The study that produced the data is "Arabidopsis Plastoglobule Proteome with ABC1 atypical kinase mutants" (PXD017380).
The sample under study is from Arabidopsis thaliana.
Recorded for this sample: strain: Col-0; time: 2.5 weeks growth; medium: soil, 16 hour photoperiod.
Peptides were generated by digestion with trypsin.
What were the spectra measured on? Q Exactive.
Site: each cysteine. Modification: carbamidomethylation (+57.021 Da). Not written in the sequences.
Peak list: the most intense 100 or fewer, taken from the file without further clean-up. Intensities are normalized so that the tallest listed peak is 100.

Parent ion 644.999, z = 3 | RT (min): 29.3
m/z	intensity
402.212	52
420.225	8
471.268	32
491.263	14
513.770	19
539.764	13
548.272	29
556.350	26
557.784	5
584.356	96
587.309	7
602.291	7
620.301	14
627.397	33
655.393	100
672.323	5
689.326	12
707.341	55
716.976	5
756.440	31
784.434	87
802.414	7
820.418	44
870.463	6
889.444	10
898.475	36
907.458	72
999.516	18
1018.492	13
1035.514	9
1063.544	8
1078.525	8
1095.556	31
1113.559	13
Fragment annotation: 420.225 is y3 | 491.263 is y4 | 620.301 is y5 | 707.341 is y6 | 820.418 is y7 | 907.458 is y8 | 1035.514 is y9 | 471.268 is b5 | 584.356 is b6 | 655.393 is b7 | 784.434 is b8 | 898.475 is b9 | 513.770 is b10²⁺ | 1113.559 is b11 | 402.212 is y3-H2O | 602.291 is y5-H2O | 689.326 is y6-H2O | 802.414 is y7-H2O | 889.444 is y8-H2O | 1018.492 is y9-NH3 | 1095.556 is b11-H2O | 548.272 is b11-H2O²⁺ | 627.397 is a7 | 756.440 is a8
Matches: {"RVSAGLAENQSLSEAWSK": 0.99}
Elemental formula: C82H133N25O29
Theoretical neutral mass: 1931.9701 Da
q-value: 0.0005
Protein: Photosystem II CP47 reaction center protein (psbB, A0A8F5Z876)
Organism: Arabidopsis thaliana
Order not shown by the fragments: R1-G5, W16-K18